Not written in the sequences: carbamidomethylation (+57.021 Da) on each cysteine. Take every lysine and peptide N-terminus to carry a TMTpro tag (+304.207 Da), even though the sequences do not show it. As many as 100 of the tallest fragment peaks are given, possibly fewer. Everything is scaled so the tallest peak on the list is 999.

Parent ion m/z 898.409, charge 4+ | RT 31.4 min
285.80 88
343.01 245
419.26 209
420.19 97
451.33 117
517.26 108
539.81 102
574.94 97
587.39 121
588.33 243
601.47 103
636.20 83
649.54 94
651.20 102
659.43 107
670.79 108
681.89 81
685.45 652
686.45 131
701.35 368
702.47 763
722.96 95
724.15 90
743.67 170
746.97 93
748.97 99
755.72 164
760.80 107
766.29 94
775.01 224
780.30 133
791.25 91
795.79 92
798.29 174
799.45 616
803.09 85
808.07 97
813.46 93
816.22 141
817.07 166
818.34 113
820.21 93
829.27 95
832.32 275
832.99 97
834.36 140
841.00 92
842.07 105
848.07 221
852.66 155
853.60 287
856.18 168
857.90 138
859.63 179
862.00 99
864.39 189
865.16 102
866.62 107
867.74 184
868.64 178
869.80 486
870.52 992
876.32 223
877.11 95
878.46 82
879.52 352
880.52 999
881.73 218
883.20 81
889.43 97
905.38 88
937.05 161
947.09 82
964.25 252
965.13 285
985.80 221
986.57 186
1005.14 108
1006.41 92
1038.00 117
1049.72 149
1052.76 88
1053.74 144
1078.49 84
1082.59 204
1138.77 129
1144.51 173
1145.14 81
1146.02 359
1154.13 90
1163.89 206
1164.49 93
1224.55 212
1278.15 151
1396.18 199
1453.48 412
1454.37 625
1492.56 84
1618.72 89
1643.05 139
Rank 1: TDN(deam)AGDQHGGGGGGGGGAGAAGGGGGGENYDDPHK - weak, 55%; else TDNAGDQHGGGGGGGGGAGAAGGGGGGENYDDPHK isolated at M+1 - very weak, 10%; else TDNAGDQHGGGGGGGGGAGAAGGGGGGEN(deam)YDDPHK - very weak, 5%; else something unlisted - very weak, 30%
Fragment assignments for the first candidate: 451.33 (y1), 588.33 (y2), 601.47 (b9++), 636.20 (b3), 685.45 (y3), 686.45 (y3 M+1), 702.47 (y21+++), 746.97 (y11++), 829.27 (b17++), 879.52 (b6), 1078.49 (y6 or b25++), 1138.77 (y24++), 1144.51 (b8), 1396.18 (b31++), 1453.48 (b32++), 1492.56 (y11)

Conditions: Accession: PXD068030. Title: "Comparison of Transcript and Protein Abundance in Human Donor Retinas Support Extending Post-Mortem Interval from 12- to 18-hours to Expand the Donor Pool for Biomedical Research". Organism(s): Homo sapiens. Recorded for this sample: material: retina (macular punch inferior to fovea); mixed in multiplex: post-mortem interval 12 h and 18 h, 7 donors; fraction: high pH fraction 17% acetonitrile. Digestion protease: trypsin. The fragmentation method was CID, and the measurements were made on Orbitrap Eclipse. Fragment masses are of low resolution, good to about 0.5 m/z.